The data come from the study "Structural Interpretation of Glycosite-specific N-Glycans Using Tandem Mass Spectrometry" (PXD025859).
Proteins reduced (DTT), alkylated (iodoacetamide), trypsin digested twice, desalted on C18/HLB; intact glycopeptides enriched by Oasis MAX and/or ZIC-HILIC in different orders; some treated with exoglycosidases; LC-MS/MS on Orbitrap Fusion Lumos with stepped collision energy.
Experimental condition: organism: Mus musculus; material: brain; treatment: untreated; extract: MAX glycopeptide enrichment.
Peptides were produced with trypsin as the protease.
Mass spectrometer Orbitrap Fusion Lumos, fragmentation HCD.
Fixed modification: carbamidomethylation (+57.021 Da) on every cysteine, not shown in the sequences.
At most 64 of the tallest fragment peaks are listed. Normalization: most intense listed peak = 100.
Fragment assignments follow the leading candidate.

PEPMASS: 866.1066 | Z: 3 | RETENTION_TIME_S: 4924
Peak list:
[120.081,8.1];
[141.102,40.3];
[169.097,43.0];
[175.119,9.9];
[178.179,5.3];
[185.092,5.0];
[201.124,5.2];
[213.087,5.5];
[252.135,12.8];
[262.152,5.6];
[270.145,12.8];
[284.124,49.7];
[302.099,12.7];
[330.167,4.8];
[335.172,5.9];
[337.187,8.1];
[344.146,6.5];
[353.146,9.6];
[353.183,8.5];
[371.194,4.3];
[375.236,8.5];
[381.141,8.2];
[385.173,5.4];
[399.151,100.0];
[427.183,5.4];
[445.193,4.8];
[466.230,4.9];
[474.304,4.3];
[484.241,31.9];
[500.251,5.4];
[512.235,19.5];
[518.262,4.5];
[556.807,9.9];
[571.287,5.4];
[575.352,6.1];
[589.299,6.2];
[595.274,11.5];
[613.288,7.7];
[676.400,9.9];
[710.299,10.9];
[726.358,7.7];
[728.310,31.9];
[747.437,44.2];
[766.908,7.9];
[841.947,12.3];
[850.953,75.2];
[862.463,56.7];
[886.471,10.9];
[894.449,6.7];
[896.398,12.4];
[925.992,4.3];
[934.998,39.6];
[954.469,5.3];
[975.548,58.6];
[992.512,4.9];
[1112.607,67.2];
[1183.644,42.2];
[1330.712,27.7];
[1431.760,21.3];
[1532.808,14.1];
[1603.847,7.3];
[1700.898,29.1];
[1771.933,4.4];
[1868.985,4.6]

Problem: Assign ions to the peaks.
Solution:
mz,ion
175.12,y1 +R
262.15,y2 +S
375.24,y3 +L
474.30,y4 +V
575.35,y5 +T
676.40,y6 +T
747.44,y7 +A
862.46,y8 +D
975.55,y9 +L
1112.61,y10 +H
556.81,y10^2+
1183.64,y11 +A
1330.71,y12 +F
1431.76,y13 +T
1532.81,y14 +T
766.91,y14^2+
1603.85,y15 +A
1700.90,y16 +P
850.95,y16^2+
1771.93,y17 +A
886.47,y17^2+
1868.99,y18 +P
935.00,y18^2+
992.51,y19^2+ +D
169.10,b2 +PA
284.12,b3 +D
399.15,b4 +D
512.24,b5 +L
613.29,b6 +T
728.31,b7 +D
896.40,b9 +PA
841.95,y16-18^2+
925.99,y18-18^2+
381.14,b4-18
595.27,b6-18
710.30,b7-18
141.10,a2
484.24,a5
185.09,internal-DP-28
201.12,internal-TV
213.09,internal-DP
252.14,internal-PAT-18
270.15,internal-PAT
302.10,internal-ADD
330.17,internal-DLT
337.19,internal-PAPA
344.15,internal-DDL
371.19,internal-PATT
385.17,internal-TDPA
445.19,internal-DDLT
518.26,internal-PATTF
589.30,internal-PATTFA
120.08,Imm-F

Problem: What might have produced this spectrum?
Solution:
  PADDLTDPAPATTFAHLDATTVLSR: near certain, 99%

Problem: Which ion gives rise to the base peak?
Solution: Ion b4 is the peak at m/z 399.151: the first 4 residues (PADD), charge 1+.

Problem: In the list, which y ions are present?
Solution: y1, y2, y3, y4, y5, y6, y7, y8, y9, y10, y11, y12, y13, y14, y15, y16, y17, y18 and y19.

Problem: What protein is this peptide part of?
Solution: ATP synthase F(1) complex catalytic subunit beta, mitochondrial (ATP5F1B, Q5ZLC5, Gallus gallus), residues 368 to 392; it is shared, with other genes numbering 5.

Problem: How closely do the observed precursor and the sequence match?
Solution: The deviation from the calculated m/z of 866.1012 is +6.3 ppm.